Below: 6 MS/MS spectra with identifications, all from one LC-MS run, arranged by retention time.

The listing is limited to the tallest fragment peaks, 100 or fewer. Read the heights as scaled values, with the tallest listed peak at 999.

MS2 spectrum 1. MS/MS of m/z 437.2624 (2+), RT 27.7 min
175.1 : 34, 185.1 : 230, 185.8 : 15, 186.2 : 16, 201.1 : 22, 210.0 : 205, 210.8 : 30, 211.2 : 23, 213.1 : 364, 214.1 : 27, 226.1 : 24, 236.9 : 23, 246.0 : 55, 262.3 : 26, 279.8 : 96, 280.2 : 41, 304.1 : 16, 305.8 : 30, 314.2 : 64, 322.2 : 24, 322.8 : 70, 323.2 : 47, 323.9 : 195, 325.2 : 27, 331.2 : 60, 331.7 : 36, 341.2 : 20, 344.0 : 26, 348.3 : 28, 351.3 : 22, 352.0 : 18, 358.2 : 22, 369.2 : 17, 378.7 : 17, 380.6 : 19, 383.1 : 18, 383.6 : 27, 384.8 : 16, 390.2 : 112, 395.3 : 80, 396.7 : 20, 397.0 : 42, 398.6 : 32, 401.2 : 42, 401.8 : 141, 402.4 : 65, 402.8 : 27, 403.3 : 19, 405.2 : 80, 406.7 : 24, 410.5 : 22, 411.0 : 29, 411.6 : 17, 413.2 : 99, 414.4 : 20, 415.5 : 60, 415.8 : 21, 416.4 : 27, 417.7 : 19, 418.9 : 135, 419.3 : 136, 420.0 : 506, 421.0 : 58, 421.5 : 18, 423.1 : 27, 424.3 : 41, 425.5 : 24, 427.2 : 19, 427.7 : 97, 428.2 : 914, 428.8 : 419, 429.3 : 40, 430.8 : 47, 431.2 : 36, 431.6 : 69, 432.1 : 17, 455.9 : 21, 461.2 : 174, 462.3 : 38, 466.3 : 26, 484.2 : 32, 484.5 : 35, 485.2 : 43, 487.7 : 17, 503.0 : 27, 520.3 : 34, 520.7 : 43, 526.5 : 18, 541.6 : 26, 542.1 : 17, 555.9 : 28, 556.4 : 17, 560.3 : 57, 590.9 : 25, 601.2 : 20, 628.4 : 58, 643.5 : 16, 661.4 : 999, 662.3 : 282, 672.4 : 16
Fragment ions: y1 at 175.1 | a2 at 185.1 | b2 at 213.1 | b3 at 314.2 | y3 at 390.2 | b4-H2O at 395.3 | b4 at 413.2 | b4+i at 414.4 | precursor-H2O^2 at 428.2 | y4 at 461.2 | y4+i at 462.3 | b5-H2O at 466.3 | b5 at 484.2 | y5 at 560.3 | y6 at 661.4 | y6+i at 662.3
Interpretation: LVTVAQSR
Match confidence: almost certain, 99%
Mass error: +2.6 ppm

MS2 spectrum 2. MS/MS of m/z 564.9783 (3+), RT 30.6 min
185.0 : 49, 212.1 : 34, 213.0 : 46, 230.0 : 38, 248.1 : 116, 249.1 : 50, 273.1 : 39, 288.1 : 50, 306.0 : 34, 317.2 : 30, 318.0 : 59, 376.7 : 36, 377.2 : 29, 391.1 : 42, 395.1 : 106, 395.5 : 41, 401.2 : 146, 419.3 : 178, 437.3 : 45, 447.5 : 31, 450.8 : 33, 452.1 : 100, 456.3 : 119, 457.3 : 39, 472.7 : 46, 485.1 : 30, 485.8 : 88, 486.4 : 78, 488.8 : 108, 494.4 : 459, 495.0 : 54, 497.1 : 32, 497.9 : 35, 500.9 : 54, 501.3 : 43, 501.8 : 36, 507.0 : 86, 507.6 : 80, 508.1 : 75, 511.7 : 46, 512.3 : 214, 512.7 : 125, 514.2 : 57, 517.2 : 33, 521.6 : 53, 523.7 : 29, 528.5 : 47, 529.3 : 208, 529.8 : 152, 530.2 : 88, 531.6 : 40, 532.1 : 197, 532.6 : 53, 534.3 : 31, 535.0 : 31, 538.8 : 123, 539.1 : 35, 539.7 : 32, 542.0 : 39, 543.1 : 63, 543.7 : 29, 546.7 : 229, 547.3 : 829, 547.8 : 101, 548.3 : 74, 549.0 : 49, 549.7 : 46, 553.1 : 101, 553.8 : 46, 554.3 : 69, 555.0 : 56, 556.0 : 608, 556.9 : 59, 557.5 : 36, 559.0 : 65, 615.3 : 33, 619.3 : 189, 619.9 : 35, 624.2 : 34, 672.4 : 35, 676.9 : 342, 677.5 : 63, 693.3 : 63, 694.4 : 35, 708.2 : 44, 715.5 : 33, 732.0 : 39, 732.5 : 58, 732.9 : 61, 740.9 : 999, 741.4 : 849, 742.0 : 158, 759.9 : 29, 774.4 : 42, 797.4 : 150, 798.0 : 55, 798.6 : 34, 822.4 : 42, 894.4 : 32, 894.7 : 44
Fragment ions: y3 at 317.2 | y4-NH3 or b7^2 at 401.2 | b4 at 456.3 | b4+i at 457.3 | y13^3 at 494.4 | y14^3 at 532.1 | b10-H2O^2 at 556.0 | y11^2 at 619.3 | y12^2 at 676.9 | y6 at 693.3 | y6+i at 694.4 | y13^2 at 740.9 | y14^2 at 797.4 | y7 at 822.4
Interpretation: VIKDSKEAEQFTVAK
Match confidence: almost certain, 98%
Mass error: +2.2 ppm

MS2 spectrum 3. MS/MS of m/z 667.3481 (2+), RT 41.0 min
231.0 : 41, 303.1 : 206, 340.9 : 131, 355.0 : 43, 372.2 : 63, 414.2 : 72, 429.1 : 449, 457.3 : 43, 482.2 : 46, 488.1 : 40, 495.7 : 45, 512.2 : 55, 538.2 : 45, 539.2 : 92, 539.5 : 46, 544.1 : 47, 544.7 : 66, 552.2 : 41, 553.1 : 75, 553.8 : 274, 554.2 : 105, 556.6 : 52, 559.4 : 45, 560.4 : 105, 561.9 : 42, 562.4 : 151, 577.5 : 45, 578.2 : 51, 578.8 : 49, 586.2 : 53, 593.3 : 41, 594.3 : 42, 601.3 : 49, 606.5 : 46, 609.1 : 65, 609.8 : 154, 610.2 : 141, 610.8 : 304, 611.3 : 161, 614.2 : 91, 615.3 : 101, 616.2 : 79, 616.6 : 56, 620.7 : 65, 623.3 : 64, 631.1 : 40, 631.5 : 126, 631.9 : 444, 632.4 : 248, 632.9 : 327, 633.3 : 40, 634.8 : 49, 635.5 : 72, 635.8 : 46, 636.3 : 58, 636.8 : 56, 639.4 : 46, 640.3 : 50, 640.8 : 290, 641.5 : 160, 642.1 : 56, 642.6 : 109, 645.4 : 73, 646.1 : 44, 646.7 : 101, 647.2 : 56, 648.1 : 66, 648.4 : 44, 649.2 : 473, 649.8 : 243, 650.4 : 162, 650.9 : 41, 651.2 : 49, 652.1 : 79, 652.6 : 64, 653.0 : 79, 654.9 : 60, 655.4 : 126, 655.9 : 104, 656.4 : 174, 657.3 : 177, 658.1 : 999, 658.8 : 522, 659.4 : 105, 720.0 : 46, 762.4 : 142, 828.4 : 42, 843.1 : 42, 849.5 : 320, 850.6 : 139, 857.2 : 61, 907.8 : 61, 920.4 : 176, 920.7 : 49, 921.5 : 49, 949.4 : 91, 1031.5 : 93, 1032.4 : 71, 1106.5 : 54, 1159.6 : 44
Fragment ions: y2 at 303.1 | b3 at 414.2 | y10^2 at 553.8 | b5-H2O at 554.2 | y5 at 562.4 | y11^2 at 610.8 | y6 at 649.2 | a6 at 657.3 | precursor-H2O^2 at 658.1 | y7 at 762.4 | y8 at 849.5 | y8+i at 850.6 | y9 at 920.4 | b10 at 1031.5 | b10+i at 1032.4 | y10 at 1106.5 | b11 at 1159.6
Interpretation: LNWASLSSGDKR
Match confidence: almost certain, 99%
Mass error: +2.3 ppm

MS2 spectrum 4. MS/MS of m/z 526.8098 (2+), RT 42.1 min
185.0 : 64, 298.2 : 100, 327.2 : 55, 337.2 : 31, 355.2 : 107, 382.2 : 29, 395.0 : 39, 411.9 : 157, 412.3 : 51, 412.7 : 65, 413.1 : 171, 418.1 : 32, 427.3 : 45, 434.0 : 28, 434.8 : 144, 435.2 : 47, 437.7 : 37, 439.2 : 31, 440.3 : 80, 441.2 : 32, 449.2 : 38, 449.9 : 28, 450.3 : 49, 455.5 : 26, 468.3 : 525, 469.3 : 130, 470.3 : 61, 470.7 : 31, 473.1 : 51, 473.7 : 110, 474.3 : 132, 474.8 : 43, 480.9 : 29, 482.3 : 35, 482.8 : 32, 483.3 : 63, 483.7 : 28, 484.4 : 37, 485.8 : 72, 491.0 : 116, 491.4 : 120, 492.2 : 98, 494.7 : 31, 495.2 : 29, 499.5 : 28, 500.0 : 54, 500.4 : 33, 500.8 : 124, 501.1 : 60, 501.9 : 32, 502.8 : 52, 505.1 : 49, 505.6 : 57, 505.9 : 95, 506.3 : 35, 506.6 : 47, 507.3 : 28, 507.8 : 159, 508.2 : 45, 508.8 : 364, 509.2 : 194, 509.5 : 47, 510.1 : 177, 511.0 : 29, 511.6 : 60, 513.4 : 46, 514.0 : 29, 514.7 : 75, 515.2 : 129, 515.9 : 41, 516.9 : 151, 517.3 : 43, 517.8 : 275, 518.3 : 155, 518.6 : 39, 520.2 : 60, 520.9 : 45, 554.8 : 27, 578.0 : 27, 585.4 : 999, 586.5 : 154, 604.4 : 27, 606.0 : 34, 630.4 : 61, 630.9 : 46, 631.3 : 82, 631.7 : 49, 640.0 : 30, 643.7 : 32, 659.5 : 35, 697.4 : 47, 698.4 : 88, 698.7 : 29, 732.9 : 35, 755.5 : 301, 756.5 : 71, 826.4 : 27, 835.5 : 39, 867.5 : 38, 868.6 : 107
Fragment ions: b2 at 185.0 | b3 at 298.2 | a4 at 327.2 | b4-H2O at 337.2 | b4 at 355.2 | y9^2 at 434.8 | b5-H2O at 450.3 | b5 at 468.3 | b5+i at 469.3 | precursor-H2O^2 at 517.8 | y6 at 585.4 | y6+i at 586.5 | y7 at 698.4 | y8 at 755.5 | y8+i at 756.5 | b9 at 835.5 | y9 at 868.6
Interpretation: SPLGIPNGVAK
Match confidence: almost certain, 99%
Mass error: +2.3 ppm

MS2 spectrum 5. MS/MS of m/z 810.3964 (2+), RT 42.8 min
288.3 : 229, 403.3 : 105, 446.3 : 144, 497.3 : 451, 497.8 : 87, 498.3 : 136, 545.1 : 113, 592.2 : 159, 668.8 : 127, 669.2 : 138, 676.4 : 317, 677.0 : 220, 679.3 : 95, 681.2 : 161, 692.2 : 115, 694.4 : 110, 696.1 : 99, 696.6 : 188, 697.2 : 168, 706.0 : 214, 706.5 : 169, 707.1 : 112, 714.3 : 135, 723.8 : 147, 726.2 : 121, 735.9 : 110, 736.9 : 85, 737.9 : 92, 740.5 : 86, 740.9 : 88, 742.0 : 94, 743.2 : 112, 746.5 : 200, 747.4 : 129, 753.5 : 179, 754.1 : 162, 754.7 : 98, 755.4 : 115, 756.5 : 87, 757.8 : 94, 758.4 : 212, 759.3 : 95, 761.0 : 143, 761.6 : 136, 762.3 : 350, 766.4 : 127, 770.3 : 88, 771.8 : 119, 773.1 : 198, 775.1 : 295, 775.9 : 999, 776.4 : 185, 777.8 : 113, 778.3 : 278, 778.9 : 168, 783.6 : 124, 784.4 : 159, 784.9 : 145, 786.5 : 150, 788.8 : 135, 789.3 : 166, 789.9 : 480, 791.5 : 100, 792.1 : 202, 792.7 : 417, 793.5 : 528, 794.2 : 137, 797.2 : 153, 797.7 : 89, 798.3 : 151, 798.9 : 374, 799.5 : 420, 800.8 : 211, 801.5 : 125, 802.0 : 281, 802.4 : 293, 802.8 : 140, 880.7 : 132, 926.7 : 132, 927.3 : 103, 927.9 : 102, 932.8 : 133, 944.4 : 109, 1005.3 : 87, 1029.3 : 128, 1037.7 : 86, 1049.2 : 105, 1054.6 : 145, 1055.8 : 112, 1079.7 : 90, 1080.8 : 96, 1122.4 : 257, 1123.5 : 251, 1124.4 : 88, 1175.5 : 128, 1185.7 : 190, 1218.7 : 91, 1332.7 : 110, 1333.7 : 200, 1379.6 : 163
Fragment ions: y2 at 288.3 | y3 at 403.3 | y6 at 676.4 | b6 at 694.4 | y7 at 789.3 | precursor-H2O^2 at 801.5 | y8 or b8-H2O at 926.7 | y9 at 1054.6 | y10 at 1185.7 | b12 at 1332.7
Interpretation: YATVMQHITGDDIR
Match confidence: highly likely, 90%
Mass error: +0.6 ppm

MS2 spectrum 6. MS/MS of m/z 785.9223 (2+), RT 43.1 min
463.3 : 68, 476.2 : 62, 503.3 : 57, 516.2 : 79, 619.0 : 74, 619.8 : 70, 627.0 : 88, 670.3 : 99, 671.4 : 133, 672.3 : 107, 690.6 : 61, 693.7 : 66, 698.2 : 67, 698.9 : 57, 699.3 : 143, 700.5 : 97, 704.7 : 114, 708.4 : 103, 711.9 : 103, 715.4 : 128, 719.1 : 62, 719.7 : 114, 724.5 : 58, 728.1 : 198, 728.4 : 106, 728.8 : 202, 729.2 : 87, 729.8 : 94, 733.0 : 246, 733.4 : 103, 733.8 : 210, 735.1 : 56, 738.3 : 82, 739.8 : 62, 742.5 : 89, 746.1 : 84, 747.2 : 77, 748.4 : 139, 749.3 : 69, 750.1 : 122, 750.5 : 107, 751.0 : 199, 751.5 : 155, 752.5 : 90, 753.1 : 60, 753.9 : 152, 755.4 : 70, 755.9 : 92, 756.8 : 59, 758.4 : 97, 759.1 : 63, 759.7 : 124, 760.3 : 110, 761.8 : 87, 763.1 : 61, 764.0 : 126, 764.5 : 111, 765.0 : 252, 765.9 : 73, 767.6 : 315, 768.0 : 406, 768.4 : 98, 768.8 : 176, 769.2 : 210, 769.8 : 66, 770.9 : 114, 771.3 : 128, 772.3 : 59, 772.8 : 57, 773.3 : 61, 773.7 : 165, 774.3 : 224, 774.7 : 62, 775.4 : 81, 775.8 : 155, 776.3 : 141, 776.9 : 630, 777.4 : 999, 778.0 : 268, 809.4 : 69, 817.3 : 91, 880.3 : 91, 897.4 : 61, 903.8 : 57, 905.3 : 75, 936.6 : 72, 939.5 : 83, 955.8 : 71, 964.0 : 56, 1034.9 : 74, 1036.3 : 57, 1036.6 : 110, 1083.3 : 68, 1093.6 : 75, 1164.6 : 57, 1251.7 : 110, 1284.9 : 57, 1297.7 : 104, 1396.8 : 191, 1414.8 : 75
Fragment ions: y6 at 738.3 | precursor-H2O^2 at 777.4 | y7 at 809.4 | y9 at 1036.6 | b10 at 1083.3 | y11 at 1164.6 | y12 at 1251.7 | b12 at 1297.7 | b13 at 1396.8 | y13 at 1414.8
Interpretation: RYSGALNAYSTIVR
Match confidence: almost certain, 99%
Mass error: +2.4 ppm | Source protein: Mitochondrial uncoupling protein 1 (PUMP1, O81845) | Position in protein: 155-168

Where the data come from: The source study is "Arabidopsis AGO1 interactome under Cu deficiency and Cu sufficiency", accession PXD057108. Derived from Arabidopsis thaliana. Experimental condition: strain: Col-0; material: seedlings; time: 12 days growth; extract: Strep-Tactin affinity purification of TST-AGO1 complexes. Protease used: trypsin. Mass spectrometer: Orbitrap Fusion. Fragmentation method: CID. Fragments were measured at unit resolution, so match them within 0.5 m/z.